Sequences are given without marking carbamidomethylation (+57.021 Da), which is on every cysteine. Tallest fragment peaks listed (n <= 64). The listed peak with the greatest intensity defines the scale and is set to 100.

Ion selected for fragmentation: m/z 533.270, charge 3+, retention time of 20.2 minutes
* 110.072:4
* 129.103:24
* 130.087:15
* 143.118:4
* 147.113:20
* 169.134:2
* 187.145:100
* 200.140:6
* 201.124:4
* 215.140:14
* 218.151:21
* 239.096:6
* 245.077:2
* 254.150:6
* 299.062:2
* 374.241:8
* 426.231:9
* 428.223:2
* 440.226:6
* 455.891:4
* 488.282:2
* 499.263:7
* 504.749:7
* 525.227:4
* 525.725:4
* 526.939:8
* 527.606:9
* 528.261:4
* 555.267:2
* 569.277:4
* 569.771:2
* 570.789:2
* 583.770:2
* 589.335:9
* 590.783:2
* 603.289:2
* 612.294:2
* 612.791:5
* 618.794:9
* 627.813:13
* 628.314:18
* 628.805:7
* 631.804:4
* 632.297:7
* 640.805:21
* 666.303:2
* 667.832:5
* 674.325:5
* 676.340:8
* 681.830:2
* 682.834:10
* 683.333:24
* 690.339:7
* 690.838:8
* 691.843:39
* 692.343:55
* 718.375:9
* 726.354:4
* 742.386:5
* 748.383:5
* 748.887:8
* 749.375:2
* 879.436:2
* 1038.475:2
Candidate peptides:
1. TLQNREHETNGVAK with an M+1 precursor, 80%
Observed mass: 1596.788 Da (M+1 peak)
Fragment assignments:
147.113 → y1
218.151 → y2
374.241 → y4
488.282 → y5
589.335 → y6
718.375 → y7
428.223 → y8^2
570.789 → y10^2
627.813 → y11^2
691.843 → y12^2
748.383 → y13^2
499.263 → y13^3
215.140 → b2
742.386 → b6
879.436 → b7
440.226 → b7^2
504.749 → b8^2
555.267 → b9^2
612.294 → b10^2
640.805 → b11^2
690.339 → b12^2
129.103 → y1-H2O
130.087 → y1-NH3
200.140 → y2-H2O
201.124 → y2-NH3
682.834 → y12-H2O^2
683.333 → y12-NH3^2
603.289 → b10-H2O^2
631.804 → b11-H2O^2
632.297 → b11-NH3^2
681.830 → b12-NH3^2
187.145 → a2
526.939 → prec-H2O^3
110.072 → Imm-H
612.791 → b10^2 13C
628.314 → y11^2 13C
690.838 → b12^2 13C
692.343 → y12^2 13C
748.887 → y13^2 13C

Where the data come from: The sample was obtained from Homo sapiens. Enzyme: trypsin. How were the ions fragmented? By HCD.